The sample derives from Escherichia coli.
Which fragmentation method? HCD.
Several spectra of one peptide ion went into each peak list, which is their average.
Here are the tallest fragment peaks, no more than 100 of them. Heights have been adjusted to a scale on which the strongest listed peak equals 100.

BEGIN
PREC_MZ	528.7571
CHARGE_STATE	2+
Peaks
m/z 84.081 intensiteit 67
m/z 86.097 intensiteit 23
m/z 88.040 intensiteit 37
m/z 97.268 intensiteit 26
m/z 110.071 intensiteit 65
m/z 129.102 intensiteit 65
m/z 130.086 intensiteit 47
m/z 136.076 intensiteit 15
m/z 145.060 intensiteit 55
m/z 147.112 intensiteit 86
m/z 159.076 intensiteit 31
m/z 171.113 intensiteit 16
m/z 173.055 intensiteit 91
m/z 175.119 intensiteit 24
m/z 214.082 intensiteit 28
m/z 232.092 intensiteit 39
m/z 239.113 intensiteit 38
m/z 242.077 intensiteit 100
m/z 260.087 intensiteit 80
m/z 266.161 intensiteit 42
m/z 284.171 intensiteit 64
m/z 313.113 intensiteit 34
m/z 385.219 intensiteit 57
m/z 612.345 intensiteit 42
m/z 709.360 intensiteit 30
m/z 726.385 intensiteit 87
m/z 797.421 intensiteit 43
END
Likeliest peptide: DGSANNLTHK - very strong
Modified residues: none
Formula: C42H69N15O17
Species: Escherichia coli
Residues the ladder does not order: D1-G2, N6-L7
Peak annotations: 84.081 -> imm(K-NH3) | 86.097 -> imm(L/I) | 88.040 -> a1 | 110.071 -> imm(H) | 129.102 -> y1-H2O | 130.086 -> y1-NH3 | 145.060 -> a2 | 147.112 -> y1 | 159.076 -> int SA | 173.055 -> b2 | 232.092 -> a3 | 239.113 -> int TH | 242.077 -> b3-H2O | 260.087 -> b3 | 266.161 -> y2-H2O | 284.171 -> y2 | 313.113 -> b4-H2O | 385.219 -> y3 | 612.345 -> y5 | 709.360 -> y6-NH3 | 726.385 -> y6 | 797.421 -> y7